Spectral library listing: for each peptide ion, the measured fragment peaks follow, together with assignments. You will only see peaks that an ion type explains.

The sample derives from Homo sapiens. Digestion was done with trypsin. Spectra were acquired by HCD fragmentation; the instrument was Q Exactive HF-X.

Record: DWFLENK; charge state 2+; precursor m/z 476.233
    m/z 84.045, Int. 6 immonium E-H2O
    m/z 84.081, Int. 13 immonium K-NH3
    m/z 86.097, Int. 66 immonium L/I
    m/z 88.040, Int. 10 a1
    m/z 102.055, Int. 7 immonium E
    m/z 120.081, Int. 44 immonium F
    m/z 129.102, Int. 37 y1-H2O
    m/z 130.086, Int. 7 y1-NH3
    m/z 147.113, Int. 17 y1
    m/z 159.092, Int. 8 immonium W
    m/z 243.139, Int. 4 y4-H2O++
    m/z 244.128, Int. 8 y2-NH3
    m/z 261.157, Int. 51 y2
    m/z 274.118, Int. 100 a2
    m/z 284.103, Int. 21 b2-H2O
    m/z 302.113, Int. 36 b2
    m/z 372.187, Int. 17 y3-H2O
    m/z 390.198, Int. 20 y3
    m/z 410.209, Int. 4 y6-NH3++
    m/z 503.282, Int. 21 y4
    m/z 650.351, Int. 51 y5
Certainty: near certain, 99%